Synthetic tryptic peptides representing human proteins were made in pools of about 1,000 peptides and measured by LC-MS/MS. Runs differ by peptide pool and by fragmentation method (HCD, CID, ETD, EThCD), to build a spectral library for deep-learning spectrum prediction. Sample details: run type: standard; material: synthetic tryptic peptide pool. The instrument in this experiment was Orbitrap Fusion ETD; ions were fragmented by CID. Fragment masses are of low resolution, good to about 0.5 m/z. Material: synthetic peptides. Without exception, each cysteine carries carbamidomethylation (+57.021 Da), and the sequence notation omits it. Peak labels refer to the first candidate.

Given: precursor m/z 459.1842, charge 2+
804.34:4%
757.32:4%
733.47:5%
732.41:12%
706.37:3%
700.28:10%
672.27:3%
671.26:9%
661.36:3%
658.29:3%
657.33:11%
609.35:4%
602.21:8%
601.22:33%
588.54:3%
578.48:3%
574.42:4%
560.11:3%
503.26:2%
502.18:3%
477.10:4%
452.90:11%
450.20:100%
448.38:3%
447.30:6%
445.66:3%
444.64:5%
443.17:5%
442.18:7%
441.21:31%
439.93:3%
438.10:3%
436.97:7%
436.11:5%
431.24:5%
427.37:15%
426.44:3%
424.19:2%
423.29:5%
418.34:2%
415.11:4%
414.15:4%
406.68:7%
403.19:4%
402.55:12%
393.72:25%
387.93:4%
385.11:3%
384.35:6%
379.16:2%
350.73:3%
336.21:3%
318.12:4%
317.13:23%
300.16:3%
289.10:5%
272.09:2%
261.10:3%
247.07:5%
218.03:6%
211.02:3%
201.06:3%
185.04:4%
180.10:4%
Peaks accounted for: p-H2O^2 (450.20) | y5 (601.22) | y4 (441.21) | b7^2 (393.72) | b3 (317.13) | y6 (700.28) | b6 (671.26) | y5 13C (602.21) | y4 13C (442.18) | b2 (218.03) | y4-H2O (423.29) | y2 (247.07) | a3 (289.10) | b4 (477.10) | y7 (757.32) | b6 13C (672.27)
Assignment: CGVCGHDL
Match confidence: very strong
Mods: only the fixed ones
Elemental formula: C35H56N12O13S2
Theoretical neutral mass: 916.3531 Da
Precursor mass error: +0.8 ppm
Explained intensity: 56%
Backbone bonds with an ion: 6 of 7
Precursor neutral mass: 916.354 Da
Order taken from the database: G5-H6